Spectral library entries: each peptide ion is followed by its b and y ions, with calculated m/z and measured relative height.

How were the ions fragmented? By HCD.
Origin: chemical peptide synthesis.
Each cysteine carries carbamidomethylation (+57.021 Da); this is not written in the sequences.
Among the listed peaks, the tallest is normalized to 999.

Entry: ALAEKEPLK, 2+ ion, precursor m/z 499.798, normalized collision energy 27
147.113 : 270 = y1+
185.128 : 599 = b2+
256.166 : 160 = b3+
260.197 : 30 = y2+
307.697 : 10 = y5++
357.250 : 350 = y3+
370.203 : 30 = b7++
372.219 : 30 = y6++
385.208 : 70 = b4+
407.737 : 839 = y7++
464.279 : 430 = y8++
486.292 : 110 = y4+
513.303 : 40 = b5+
614.387 : 210 = y5+
642.346 : 190 = b6+
739.398 : 40 = b7+
743.430 : 270 = y6+
814.467 : 999 = y7+
852.483 : 180 = b8+
927.551 : 20 = y8+

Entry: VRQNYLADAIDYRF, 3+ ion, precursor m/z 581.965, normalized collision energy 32
166.086 : 60 = y1+
249.643 : 20 = b4++
256.177 : 40 = b2+
322.187 : 50 = y2+
331.174 : 210 = b5++
357.184 : 40 = y5++
384.235 : 20 = b3+
387.716 : 60 = b6++
423.235 : 30 = b7++
480.749 : 80 = b8++
485.251 : 999 = y3+
498.278 : 410 = b4+
600.278 : 749 = y4+
661.342 : 819 = b5+
713.362 : 370 = y5+
774.426 : 270 = b6+
784.399 : 300 = y6+
789.905 : 20 = b13++
845.463 : 100 = b7+
899.426 : 370 = y7+
960.490 : 240 = b8+
970.463 : 360 = y8+
1031.527 : 170 = b9+
1083.547 : 30 = y9+

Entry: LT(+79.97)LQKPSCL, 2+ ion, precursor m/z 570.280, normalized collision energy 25
132.102 : 140 = y1+
292.133 : 250 = y2+
295.105 : 460 = b2+
366.689 : 40 = y6++
379.165 : 60 = y3+
408.189 : 80 = b3+
423.231 : 140 = y7++
476.217 : 979 = y4+
504.733 : 210 = b8++
536.248 : 310 = b4+
604.312 : 999 = y5+
664.343 : 130 = b5+
732.371 : 929 = y6+
845.455 : 929 = y7+
848.428 : 40 = b7+
1008.458 : 80 = b8+
1026.469 : 260 = y8+

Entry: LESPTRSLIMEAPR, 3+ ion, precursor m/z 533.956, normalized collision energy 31
175.119 : 90 = y1+
243.134 : 240 = b2+
272.172 : 30 = y2+
302.150 : 20 = y5++
330.166 : 30 = b3+
343.209 : 100 = y3+
472.251 : 100 = y4+
587.324 : 10 = y10++
603.292 : 150 = y5+
635.850 : 250 = y11++
679.366 : 999 = y12++
716.376 : 50 = y6+
743.888 : 240 = y13++
771.400 : 20 = b7+
884.484 : 40 = b8+
916.492 : 10 = y8+
997.568 : 20 = b9+

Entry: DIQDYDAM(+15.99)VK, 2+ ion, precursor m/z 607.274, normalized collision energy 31
147.113 : 190 = y1+
229.118 : 480 = b2+
246.181 : 190 = y2+
357.177 : 120 = b3+
371.676 : 130 = y6++
393.217 : 240 = y3+
464.254 : 559 = y4+
472.204 : 50 = b4+
493.218 : 40 = y8++
579.281 : 629 = y5+
742.344 : 559 = y6+
857.371 : 999 = y7+
985.430 : 709 = y8+

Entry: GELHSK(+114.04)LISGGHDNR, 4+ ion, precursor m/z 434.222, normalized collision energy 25
175.119 : 10 = y1+
187.071 : 210 = b2+
271.128 : 70 = y4++
285.807 : 20 = y8+++
289.162 : 200 = y2+
299.638 : 50 = y5++
328.149 : 140 = y6++
371.665 : 839 = y7++
383.696 : 80 = b6++
404.189 : 70 = y3+
428.207 : 490 = y8++
433.225 : 60 = y11+++
437.214 : 50 = b4+
440.238 : 120 = b7++
444.234 : 10 = b12+++
478.911 : 350 = y12+++
484.749 : 200 = y9++
496.780 : 30 = b8++
516.606 : 999 = y13+++
524.246 : 40 = b5+
559.620 : 60 = y14+++
598.269 : 30 = y5+
605.818 : 20 = y10++
649.334 : 170 = y11++
655.291 : 120 = y6+
717.863 : 10 = y12++
742.323 : 290 = y7+
766.384 : 50 = b6+
855.407 : 30 = y8+
879.468 : 50 = b7+
968.491 : 10 = y9+

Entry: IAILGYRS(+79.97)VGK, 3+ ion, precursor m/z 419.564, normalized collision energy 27
147.113 : 410 = y1+
185.128 : 999 = b2+
204.134 : 190 = y2+
298.213 : 140 = b3+
303.203 : 110 = y3+
423.697 : 320 = y7++
480.239 : 539 = y8++
536.781 : 569 = y9++
555.789 : 90 = b10++
572.300 : 839 = y10++
626.302 : 40 = y5+
789.365 : 40 = y6+
846.387 : 350 = y7+
959.471 : 250 = y8+

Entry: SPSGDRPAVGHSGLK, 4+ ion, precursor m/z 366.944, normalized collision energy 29
147.113 : 699 = y1+
185.092 : 519 = b2+
202.629 : 10 = y4++
260.197 : 180 = y2+
271.158 : 260 = y5++
272.124 : 20 = b3+
299.669 : 250 = y6++
317.218 : 270 = y3+
349.203 : 80 = y7++
354.509 : 90 = b11+++
398.551 : 250 = y12+++
404.250 : 999 = y4+
427.562 : 749 = y13+++
433.248 : 110 = y9++
440.221 : 90 = b14+++
459.913 : 110 = y14+++
531.260 : 70 = b11++
541.309 : 220 = y5+
568.812 : 220 = y11++
597.323 : 659 = y12++
598.331 : 859 = y6+
640.839 : 699 = y13++
697.399 : 140 = y7+
865.489 : 110 = y9+

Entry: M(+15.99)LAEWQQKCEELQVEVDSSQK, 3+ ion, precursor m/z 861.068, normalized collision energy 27
147.113 : 166 = y1+
261.127 : 500 = b2+
332.164 : 416 = b3+
449.235 : 250 = y4+
461.206 : 250 = b4+
564.262 : 333 = y5+
647.286 : 166 = b5+
663.331 : 500 = y6+
725.310 : 333 = b11++
775.344 : 166 = b6+
792.373 : 999 = y7+
845.882 : 250 = b13++
891.442 : 999 = y8+
1019.500 : 583 = y9+
1125.521 : 416 = y18++
1132.584 : 333 = y10+
1161.039 : 500 = y19++
1218.046 : 166 = b20++

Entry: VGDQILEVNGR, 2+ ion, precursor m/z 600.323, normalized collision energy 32
157.097 : 60 = b2+
175.119 : 20 = y1+
232.140 : 40 = y2+
272.124 : 100 = b3+
346.183 : 110 = y3+
400.183 : 190 = b4+
445.252 : 230 = y4+
513.267 : 70 = b5+
574.294 : 420 = y5+
687.378 : 999 = y6+
800.462 : 340 = y7+
928.521 : 60 = y8+
1043.548 : 40 = y9+
1100.569 : 110 = y10+

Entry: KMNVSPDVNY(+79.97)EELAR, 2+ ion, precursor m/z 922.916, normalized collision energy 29
175.119 : 100 = y1+
246.156 : 60 = y2+
260.143 : 70 = b2+
359.240 : 90 = y3+
374.186 : 100 = b3+
473.254 : 300 = b4+
488.283 : 80 = y4+
560.286 : 350 = b5+
617.325 : 50 = y5+
643.277 : 170 = y10++
686.793 : 120 = y11++
772.366 : 120 = b7+
793.348 : 20 = y13++
858.869 : 30 = y14++
860.355 : 60 = y6+
871.434 : 50 = b8+
974.398 : 170 = y7+
985.477 : 20 = b9+
1073.466 : 280 = y8+
1188.493 : 140 = y9+
1228.507 : 20 = b10+
1285.546 : 999 = y10+
1357.549 : 10 = b11+
1372.578 : 619 = y11+
1471.646 : 110 = y12+
1486.592 : 20 = b12+
1585.689 : 80 = y13+
1670.713 : 10 = b14+
1716.730 : 30 = y14+